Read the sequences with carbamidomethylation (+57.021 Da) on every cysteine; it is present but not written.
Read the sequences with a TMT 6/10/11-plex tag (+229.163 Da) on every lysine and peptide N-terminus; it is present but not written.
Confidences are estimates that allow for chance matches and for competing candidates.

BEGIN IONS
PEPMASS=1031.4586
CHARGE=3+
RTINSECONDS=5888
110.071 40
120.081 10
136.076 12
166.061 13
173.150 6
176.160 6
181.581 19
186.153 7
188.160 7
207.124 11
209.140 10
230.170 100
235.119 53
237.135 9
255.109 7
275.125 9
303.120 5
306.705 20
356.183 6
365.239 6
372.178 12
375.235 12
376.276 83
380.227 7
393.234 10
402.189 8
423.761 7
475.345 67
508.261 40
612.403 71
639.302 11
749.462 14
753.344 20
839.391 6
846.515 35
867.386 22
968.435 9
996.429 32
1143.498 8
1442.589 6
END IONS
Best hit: YDMNNEFS(ph)NDENS(ph)ALIPHHVK - 99%
Theoretical neutral mass: 3091.3554 Da | Precursor mass error: -0.5 ppm | From protein: Cation transporting P-ATPase (PF3D7_0504000, Q8I461)
Identified fragments:
| m/z | ion |
|---|---|
| 230.170 | whole tag |
| 376.276 | y1 |
| 612.403 | y3 |
| 475.345 | y2 |
| 235.119 | int(PH) |
| 508.261 | b2 |
| 110.071 | immonium H |
| 846.515 | y5 |
| 996.429 | b6 |
| 867.386 | b5 |
| 753.344 | b4 |
| 306.705 | y3++ |
| 749.462 | y4 |
| 136.076 | immonium Y |
| 372.178 | int(PHH) |
| 375.235 | y4++ |
| 207.124 | int(PH-CO) |
| 639.302 | b3 |
| 120.081 | immonium F |
| 393.234 | b1 |
| 209.140 | int(HV-CO) |
| 237.135 | int(HV) |
| 968.435 | a6 |
| 275.125 | int(HH) |
| 1143.498 | b7 |
| 423.761 | y5++ |
| 839.391 | a5 |
| 365.239 | a1 |

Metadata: Sample origin: Plasmodium falciparum 3D7. Recorded for this sample: strain: 3D7 DiCre PP7-HA:loxP; material: schizonts (saponin-lysed parasite pellet); medium: RPMI 1640 with Albumax II in human erythrocytes; extract: SMOAC phosphopeptide enrichment, basic reversed-phase fractionation; tmt channels: vehicle (DMSO) vs rapamycin-induced PP7 disruption, 5 each; fraction: fraction 4. The peptides result from digestion with trypsin. Acquired on Orbitrap Eclipse with HCD.